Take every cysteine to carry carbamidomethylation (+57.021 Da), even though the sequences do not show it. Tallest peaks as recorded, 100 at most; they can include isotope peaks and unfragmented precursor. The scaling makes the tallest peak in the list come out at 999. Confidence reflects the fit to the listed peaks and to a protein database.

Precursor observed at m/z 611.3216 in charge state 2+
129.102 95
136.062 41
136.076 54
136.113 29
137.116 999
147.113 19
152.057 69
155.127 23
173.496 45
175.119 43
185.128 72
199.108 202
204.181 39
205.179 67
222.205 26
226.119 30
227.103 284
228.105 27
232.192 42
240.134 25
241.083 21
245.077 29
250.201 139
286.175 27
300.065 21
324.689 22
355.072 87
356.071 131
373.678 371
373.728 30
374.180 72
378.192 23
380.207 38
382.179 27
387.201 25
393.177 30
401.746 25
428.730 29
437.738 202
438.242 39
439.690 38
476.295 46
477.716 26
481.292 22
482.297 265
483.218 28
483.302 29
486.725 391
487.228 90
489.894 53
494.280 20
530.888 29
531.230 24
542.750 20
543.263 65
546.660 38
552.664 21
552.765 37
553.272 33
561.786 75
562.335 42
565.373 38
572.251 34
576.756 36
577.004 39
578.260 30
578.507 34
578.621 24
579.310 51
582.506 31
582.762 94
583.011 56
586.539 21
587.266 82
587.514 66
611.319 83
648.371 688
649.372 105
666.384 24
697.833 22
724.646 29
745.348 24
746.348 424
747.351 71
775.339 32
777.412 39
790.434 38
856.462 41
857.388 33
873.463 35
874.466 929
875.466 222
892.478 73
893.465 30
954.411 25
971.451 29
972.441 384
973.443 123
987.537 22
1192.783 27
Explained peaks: 185.128 y1 | 199.108 int(PE-CO) | 222.205 a2 | 227.103 int(PE) | 228.105 int(PE) M+1 | 232.192 b2-H2O | 250.201 b2 | 286.175 y2 | 324.689 y6-H3PO4++ | 373.678 y6++ | 374.180 y6++ M+1 | 437.738 y8-H3PO4++ | 438.242 y8-H3PO4++ M+1 | 476.295 b4 | 477.716 y8-H2O++ | 482.297 y4 | 483.302 y4 M+1 | 486.725 y8++ | 487.228 y8++ M+1 | 494.280 y9-H3PO4++ | 543.263 y9++ | 562.335 parent-H3PO4++ | 611.319 parent++ | 648.371 y6-H3PO4 | 649.372 y6-H3PO4 M+1 | 746.348 y6 | 747.351 y6 M+1 | 777.412 y7-H3PO4 | 857.388 y7-H2O | 874.466 y8-H3PO4 | 875.466 y8-H3PO4 M+1 | 972.441 y8 | 973.443 y8 M+1
Top candidate: K[Label:13C(6)15N(2)]IPEPS[Phospho]PVTR[Label:13C(6)15N(4)] - 0.99
Modified residues: a heavy SILAC label on K1, phosphorylation on S6 and a heavy SILAC label on R10 | Mass error: +0.1 ppm | Cleavages seen: 6 of 9 | From protein: Kinesin-like protein KIF21A (KIF21A, Q7Z4S6) | Protein's organism: Homo sapiens | Measured neutral mass: 1220.629 Da | Order taken from the database: P3-E4, P5-S6, P7-V8

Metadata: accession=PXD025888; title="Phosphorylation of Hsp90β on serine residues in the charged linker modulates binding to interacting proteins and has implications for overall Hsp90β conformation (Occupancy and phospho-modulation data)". Sample: Homo sapiens. MS instrument: Orbitrap Fusion.